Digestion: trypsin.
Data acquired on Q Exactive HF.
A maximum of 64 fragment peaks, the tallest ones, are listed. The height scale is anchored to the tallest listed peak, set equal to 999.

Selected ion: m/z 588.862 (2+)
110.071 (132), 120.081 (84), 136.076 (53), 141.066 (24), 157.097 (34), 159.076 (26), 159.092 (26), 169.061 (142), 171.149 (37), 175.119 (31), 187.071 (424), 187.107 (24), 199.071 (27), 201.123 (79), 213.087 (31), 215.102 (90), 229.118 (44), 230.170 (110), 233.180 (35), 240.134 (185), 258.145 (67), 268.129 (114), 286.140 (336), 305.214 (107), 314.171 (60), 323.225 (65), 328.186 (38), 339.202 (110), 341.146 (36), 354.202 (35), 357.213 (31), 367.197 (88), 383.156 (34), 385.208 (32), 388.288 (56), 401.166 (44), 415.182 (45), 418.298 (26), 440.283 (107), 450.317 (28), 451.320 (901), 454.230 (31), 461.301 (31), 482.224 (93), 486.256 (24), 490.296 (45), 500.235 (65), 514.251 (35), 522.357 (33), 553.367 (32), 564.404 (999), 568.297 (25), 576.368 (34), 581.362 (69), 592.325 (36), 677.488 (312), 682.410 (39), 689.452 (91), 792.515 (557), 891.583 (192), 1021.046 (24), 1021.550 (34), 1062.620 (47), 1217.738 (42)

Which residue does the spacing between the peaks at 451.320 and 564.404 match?
Between the peaks lies a gap of 113.084, matching leucine or isoleucine (L/I), for which the residue mass is 113.084.

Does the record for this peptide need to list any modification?
Yes. Modification entry: a TMTpro tag on K8.

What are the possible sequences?
1) EGVVDILK[TMTpro], 99%

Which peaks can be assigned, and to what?
ion	m/z
y2	564.404
y1	451.320
y4	792.515
b2	187.071
b3	286.140
y3	677.488
y5	891.583
b2-H2O	169.061
b3-H2O	268.129
tag ion	305.214
b5-H2O	482.224
internal VD	215.102
b4-H2O	367.197
internal DI-CO	201.123
a3	258.145
b5	500.235
internal VVD	314.171
internal DI	229.118
internal VDI	328.186
internal GV	157.097
b4	385.208
a4	357.213
a2	159.076
internal VD-CO	187.107

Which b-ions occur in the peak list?
b2, b3, b4 and b5.